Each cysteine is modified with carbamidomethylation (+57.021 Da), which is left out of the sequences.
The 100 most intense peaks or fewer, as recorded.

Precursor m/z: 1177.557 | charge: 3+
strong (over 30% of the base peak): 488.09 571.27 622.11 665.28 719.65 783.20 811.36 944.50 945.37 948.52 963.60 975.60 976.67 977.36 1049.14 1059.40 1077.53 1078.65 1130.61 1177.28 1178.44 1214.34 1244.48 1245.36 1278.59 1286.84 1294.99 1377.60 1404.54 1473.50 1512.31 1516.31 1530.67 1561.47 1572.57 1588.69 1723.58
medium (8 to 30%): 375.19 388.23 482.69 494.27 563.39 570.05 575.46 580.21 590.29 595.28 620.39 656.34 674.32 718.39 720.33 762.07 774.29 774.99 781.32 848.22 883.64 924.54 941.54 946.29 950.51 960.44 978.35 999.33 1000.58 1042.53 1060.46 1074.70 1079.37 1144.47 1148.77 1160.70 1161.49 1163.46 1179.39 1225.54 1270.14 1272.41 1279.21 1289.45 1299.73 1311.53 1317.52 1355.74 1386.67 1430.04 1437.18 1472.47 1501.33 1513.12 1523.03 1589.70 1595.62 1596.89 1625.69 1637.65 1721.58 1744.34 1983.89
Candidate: AGYPVSVSSGATPAASNAPSVESAQNGEPEQGNMLR
Match confidence: 0.90
Elemental formula: C146H232N44O56S
Monoisotopic mass: 3529.6380 Da
Taxon: Escherichia coli
Observed mass: 3529.649 Da
Residues whose order the peaks leave open: A1-V5, G10-A11, P13-A18, P19-E22, S23-Q25, G27-E28, P29-E30, G32-R36
Assignments:
1588.69 → b18
944.50 → y8
1077.53 → b12
976.67 → b11
1278.59 → y25^2
1530.67 → y14
488.09 → b5
1130.61 → y10
1244.48 → y11
1078.65 → b12 13C
1144.47 → b25^2
1589.70 → b18 13C
674.32 → b7
656.34 → b7-H2O
590.29 → y5
848.22 → b9
575.46 → b6
718.39 → y6

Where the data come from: Material from Escherichia coli was analysed. The sample: material: cells. The sample was digested using trypsin. Note that the data were acquired on LTQ Orbitrap Elite with CID fragmentation. Fragment tolerance: 0.5 m/z.